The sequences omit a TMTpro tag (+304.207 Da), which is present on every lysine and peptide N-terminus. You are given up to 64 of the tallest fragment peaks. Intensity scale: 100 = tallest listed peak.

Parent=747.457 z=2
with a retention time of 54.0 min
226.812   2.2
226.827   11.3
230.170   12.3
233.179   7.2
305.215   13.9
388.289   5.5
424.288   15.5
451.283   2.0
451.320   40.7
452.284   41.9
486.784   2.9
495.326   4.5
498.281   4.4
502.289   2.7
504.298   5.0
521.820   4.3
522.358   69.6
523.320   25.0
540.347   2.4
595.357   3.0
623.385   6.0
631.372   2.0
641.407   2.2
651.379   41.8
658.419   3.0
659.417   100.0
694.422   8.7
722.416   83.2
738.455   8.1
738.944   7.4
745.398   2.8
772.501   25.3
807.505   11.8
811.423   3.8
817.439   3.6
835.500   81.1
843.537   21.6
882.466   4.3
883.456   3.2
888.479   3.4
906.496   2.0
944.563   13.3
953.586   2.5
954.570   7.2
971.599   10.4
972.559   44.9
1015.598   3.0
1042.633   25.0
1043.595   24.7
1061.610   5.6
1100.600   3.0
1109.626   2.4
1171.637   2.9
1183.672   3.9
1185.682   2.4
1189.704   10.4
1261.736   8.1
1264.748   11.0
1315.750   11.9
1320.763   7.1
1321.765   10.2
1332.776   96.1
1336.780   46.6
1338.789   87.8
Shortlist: {"FAQAIHAK": "99%"}
Modifications: only the fixed ones | Molecular formula: C57[13C]14H114N14[15N]4O16 | Intensity explained: 65% | Cleavages seen: 7 of 7 | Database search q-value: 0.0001 | Observed mass: 1492.899 Da | Order taken from the database: none
Labelled peaks:
whole tag	305.215
a1	424.288
y1	451.320
b1	452.284
b6 2+	486.784
a2	495.326
y7 2+	521.820
y2	522.358
b2	523.320
a3	623.385
y3-H2O	641.407
b3	651.379
y3	659.417
a4	694.422
b4	722.416
parent-H2O 2+	738.455
parent-NH3 2+	738.944
y4	772.501
a5	807.505
b5	835.500
y5	843.537
a6	944.563
y6-NH3	954.570
y6	971.599
b6	972.559
a7	1015.598
y7	1042.633
b7	1043.595

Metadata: Peptides were produced with trypsin as the protease. Instrument for these spectra: Orbitrap Fusion Lumos.